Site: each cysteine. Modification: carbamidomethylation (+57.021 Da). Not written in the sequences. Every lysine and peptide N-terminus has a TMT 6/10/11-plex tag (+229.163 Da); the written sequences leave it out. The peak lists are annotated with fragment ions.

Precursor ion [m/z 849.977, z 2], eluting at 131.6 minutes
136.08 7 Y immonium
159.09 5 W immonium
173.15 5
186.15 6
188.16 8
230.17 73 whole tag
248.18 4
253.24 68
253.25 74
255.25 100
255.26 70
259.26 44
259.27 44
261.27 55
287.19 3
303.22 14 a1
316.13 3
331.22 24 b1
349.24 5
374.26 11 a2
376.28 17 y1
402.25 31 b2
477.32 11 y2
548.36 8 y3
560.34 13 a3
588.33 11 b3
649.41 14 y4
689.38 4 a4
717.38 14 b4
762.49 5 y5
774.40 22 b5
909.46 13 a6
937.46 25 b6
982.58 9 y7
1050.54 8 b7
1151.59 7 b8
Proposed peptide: TAWEGYLTATK
Confidence: 99%
Modified residues: only the fixed ones; Calculated monoisotopic mass: 1697.9394 Da; Share of listed intensity explained: 41%; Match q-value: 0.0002; Protein match: allantoinase (MGAL_10B027128, A0A8B6DPN2); Taxon: Mytilus galloprovincialis; Residues the ladder does not order: none

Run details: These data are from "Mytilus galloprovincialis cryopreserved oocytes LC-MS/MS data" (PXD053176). In terms of species, the sample is from Mytilus galloprovincialis. Experimental condition: material: oocytes; multiplexed conditions: seawater control, DMSO 1.5 M, ethylene glycol 1.5 M, each cryoprotectant with flash freezing or monitored slow freezing; fraction: 6. Protease for the digest: trypsin. Instrument for these spectra: LTQ Orbitrap Elite.